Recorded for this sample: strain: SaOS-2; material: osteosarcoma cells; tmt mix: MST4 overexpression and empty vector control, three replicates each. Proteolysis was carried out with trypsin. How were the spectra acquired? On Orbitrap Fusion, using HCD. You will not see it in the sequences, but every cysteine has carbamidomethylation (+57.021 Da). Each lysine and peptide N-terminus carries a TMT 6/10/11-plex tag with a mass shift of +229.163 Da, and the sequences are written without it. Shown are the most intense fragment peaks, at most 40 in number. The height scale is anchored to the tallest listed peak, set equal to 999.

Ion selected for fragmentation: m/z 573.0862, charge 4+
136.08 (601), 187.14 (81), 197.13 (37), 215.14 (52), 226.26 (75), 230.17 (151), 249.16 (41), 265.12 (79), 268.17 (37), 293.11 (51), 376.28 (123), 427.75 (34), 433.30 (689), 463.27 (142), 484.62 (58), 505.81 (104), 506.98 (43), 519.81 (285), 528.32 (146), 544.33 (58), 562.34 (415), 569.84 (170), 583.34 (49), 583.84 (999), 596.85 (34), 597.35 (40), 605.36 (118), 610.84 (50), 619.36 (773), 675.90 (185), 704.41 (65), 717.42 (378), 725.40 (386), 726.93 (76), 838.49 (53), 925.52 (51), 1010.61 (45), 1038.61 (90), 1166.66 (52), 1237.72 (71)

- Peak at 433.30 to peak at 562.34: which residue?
  The gap amounts to 129.04; the matching residue is glutamate (E) at residue mass 129.04.

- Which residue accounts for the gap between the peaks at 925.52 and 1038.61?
  A gap of 113.09 fits leucine or isoleucine (L/I), residue mass 113.08.

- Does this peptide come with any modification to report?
  Nope.

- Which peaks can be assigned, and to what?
  136.08 = imm Y, 187.14 = int LT-CO, 197.13 = int LT-H2O, 215.14 = int LT, 230.17 = whole tag, 265.12 = int YE-CO, 293.11 = int YE, 376.28 = y1, 427.75 = b5²⁺, 433.30 = y2, 463.27 = b6²⁺, 519.81 = b7²⁺, 544.33 = y3-H2O, 562.34 = y3, 583.84 = b8²⁺, 610.84 = b9-NH3²⁺, 619.36 = b9²⁺, 675.90 = b10²⁺, 717.42 = b11-H2O²⁺, 725.40 = y4, 838.49 = y5, 925.52 = b6, 1010.61 = a7, 1038.61 = b7, 1237.72 = b9

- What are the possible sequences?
    LRPEEALQALTIYEGK: 99%